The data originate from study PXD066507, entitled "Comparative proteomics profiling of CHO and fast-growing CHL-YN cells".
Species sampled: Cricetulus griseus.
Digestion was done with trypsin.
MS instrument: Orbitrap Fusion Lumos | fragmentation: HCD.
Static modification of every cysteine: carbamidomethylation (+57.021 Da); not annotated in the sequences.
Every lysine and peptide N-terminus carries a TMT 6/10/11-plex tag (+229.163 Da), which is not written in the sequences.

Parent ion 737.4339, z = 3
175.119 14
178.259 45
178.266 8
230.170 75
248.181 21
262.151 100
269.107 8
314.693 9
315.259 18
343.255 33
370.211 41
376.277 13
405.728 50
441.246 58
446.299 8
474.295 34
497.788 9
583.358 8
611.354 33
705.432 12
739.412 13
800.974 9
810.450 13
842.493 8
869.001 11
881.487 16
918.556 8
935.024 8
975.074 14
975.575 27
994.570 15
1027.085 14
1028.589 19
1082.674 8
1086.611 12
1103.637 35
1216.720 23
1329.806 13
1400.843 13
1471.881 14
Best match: LMHQAALLGQALKDSR (prob. 99%)
Modified residues: only the fixed ones
Cleavages seen: 11 of 15
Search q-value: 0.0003
Annotated peaks:
175.119 14 y(1)
178.259 45 ?
178.266 8 ?
230.170 75 tag ion
248.181 21 ?
262.151 100 y(2)
269.107 8 internal-MH
314.693 9 ?
315.259 18 a(1)
343.255 33 b(1)
370.211 41 b(4)^2
376.277 13 ?
405.728 50 b(5)^2
441.246 58 b(6)^2
446.299 8 a(2)
474.295 34 b(2)
497.788 9 b(7)^2
583.358 8 a(3)
611.354 33 b(3)
705.432 12 ?
739.412 13 b(4)
800.974 9 ?
810.450 13 b(5)
842.493 8 ?
869.001 11 y(14)^2
881.487 16 b(6)
918.556 8 y(6)
935.024 8 ?
975.074 14 b(14)^2
975.575 27 b(14)^2+i
994.570 15 b(7)
1027.085 14 ?
1028.589 19 ?
1082.674 8 ?
1086.611 12 y(8)-NH3
1103.637 35 y(8)
1216.720 23 y(9)
1329.806 13 y(10)
1400.843 13 y(11)
1471.881 14 y(12)